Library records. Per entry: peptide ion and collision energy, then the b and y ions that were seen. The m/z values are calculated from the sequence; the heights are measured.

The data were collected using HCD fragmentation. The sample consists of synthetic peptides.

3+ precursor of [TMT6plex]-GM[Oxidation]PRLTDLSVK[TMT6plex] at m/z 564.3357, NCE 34
[287.192, 4](b1)  [344.194, 9](b4^2)
[376.276, 46](y1)  [434.227, 13](b2)
[451.260, 3](b6^2)  [475.344, 28](y2)
[508.773, 100](b7^2)  [562.376, 54](y3)
[565.315, 6](b8^2)  [608.831, 6](b9^2)
[629.390, 24](y9^2)  [658.366, 4](b10^2)
[675.460, 87](y4)  [790.487, 9](y5)
[891.535, 6](y6)  [1004.619, 4](y7)
[1315.724, 3](b10)

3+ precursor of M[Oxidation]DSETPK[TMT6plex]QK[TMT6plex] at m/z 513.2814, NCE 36
[263.070, 18](b2)  [350.102, 5](b3)
[376.276, 8](y1)  [431.300, 8](y3^2)
[479.144, 1](b4)  [479.826, 100](y4^2)
[504.334, 7](y2)  [530.350, 35](y5^2)
[594.871, 21](y6^2)  [638.387, 31](y7^2)
[695.901, 14](y8^2)  [958.645, 2](y4)

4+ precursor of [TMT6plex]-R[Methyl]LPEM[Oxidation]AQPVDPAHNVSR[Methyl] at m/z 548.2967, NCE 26
[189.135, 1](y1)  [276.167, 2](y2)
[313.672, 26](y5^2)  [349.191, 3](y6^2)
[370.237, 2](b4^2)  [375.235, 3](y3)
[397.717, 100](y7^2)  [455.230, 3](y8^2)
[479.273, 2](b6^2)  [489.278, 13](y4)
[543.302, 29](b7^2)  [553.291, 8](y10^2)
[567.970, 4](b13^3)  [605.984, 3](b14^3)
[626.337, 10](y5)  [641.363, 5](b9^2)
[697.374, 2](y6)  [698.876, 76](b10^2)
[782.921, 8](b12^2)  [794.427, 4](y7)
[909.454, 3](y8)

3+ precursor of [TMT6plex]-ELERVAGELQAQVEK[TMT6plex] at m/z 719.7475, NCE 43
[359.213, 54](b1)  [376.276, 100](y1)
[379.224, 23](b4^2)  [472.297, 40](b2)
[492.787, 13](b7^2)  [505.318, 76](y2)
[557.309, 64](b8^2)  [601.339, 49](b3)
[604.387, 43](y3)  [613.851, 18](b9^2)
[677.880, 53](b10^2)  [713.399, 21](b11^2)
[732.445, 16](y4)  [757.441, 10](b4)
[777.428, 13](b12^2)  [803.482, 19](y5)
[984.568, 7](b7)  [1113.610, 36](b8)
[1226.694, 13](b9)  [1354.753, 11](b10)
[1400.795, 3](y11)  [1425.790, 7](b11)

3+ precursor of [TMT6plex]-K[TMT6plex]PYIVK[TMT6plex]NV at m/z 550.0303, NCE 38
[232.129, 3](y2)  [294.218, 100](b1^2)
[342.744, 4](b2^2)  [424.276, 52](b3^2)
[480.818, 52](b4^2)  [530.352, 33](b5^2)
[531.331, 11](y7^2)  [587.428, 49](b1)
[589.387, 50](y3)  [688.456, 56](y4)
[708.981, 4](b6^2)  [801.540, 21](y5)
[847.544, 8](b3)  [960.628, 6](b4)
[964.603, 6](y6)  [1059.697, 5](b5)
[1061.656, 58](y7)

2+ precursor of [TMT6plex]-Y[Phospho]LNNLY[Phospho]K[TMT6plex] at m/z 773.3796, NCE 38
[376.276, 84](y1)  [473.200, 100](b1)
[586.284, 30](b2)  [619.305, 43](y2)
[700.327, 39](b3)  [732.389, 26](y3)
[814.370, 43](b4)  [846.432, 20](y4)
[927.454, 29](b5)  [960.475, 16](y5)
[1073.559, 22](y6)  [1170.484, 8](b6)

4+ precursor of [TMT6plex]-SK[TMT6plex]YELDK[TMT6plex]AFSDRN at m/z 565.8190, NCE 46
[133.061, 27](y1)  [289.162, 100](y2)
[317.202, 30](b1)  [337.734, 31](b2^2)
[404.189, 6](y3)  [419.265, 22](b3^2)
[483.787, 69](b4^2)  [491.221, 12](y4)
[517.983, 31](b7^3)  [533.796, 25](y7^2)
[540.329, 14](b5^2)  [541.662, 26](b8^3)
[590.685, 6](b9^3)  [597.842, 84](b6^2)
[619.696, 3](b10^3)  [638.289, 12](y5)
[647.851, 7](y9^2)  [648.691, 6](y12^3)
[658.038, 36](b11^3)  [709.326, 11](y6)
[1066.584, 4](y7)  [1194.677, 6](b6)

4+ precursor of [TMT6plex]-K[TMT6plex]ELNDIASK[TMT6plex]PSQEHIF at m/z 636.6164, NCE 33
[166.086, 29](y1)  [279.170, 11](y2)
[294.218, 4](b1^2)  [358.739, 11](b2^2)
[415.281, 4](b3^2)  [529.816, 43](b5^2)
[563.017, 50](b9^3)  [586.358, 11](b6^2)
[621.877, 7](b7^2)  [624.378, 11](b11^3)
[667.065, 29](b12^3)  [710.079, 100](b13^3)
[755.765, 21](b14^3)  [844.021, 7](b9^2)